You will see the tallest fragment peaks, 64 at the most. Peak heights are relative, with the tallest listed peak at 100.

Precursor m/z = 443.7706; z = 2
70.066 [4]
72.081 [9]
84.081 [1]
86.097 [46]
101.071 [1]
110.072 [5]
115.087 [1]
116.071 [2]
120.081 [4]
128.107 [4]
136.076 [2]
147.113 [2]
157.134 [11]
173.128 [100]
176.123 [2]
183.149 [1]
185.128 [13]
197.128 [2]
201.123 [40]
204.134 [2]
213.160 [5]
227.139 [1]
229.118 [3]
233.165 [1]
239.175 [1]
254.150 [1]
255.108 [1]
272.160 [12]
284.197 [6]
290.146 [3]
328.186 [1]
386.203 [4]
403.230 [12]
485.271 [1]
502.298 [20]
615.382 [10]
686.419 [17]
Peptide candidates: {"SLALVIDR": "confident"}
Modifications: none; Intensity explained: 89%; Bond coverage: 5 of 7; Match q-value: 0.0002; Protein: Phosphoglycerate mutase 1 (GPM1, P00950); Protein's organism: Saccharomyces cerevisiae; Peptide ends: one end was not made by the enzyme; Order not fixed by the main ion series: S1-L2, D7-R8
Fragment ions: 72.081 immonium V, 86.097 immonium L/I, 157.134 int. LA-28, 173.128 a2, 185.128 int. LA, 201.123 b2, 213.160 int. LV, 229.118 int. ID, 254.150 b3-18, 272.160 b3, 284.197 int. ALV, 290.146 y2, 328.186 int. VID, 386.203 y3-17, 403.230 y3, 485.271 y4-17, 502.298 y4, 615.382 y5, 686.419 y6

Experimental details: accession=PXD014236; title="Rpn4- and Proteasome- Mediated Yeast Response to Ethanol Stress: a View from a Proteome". The sample under study is from Saccharomyces cerevisiae. Experimental condition: medium: YPD. The digesting enzyme was trypsin. The instrument used was Q Exactive HF.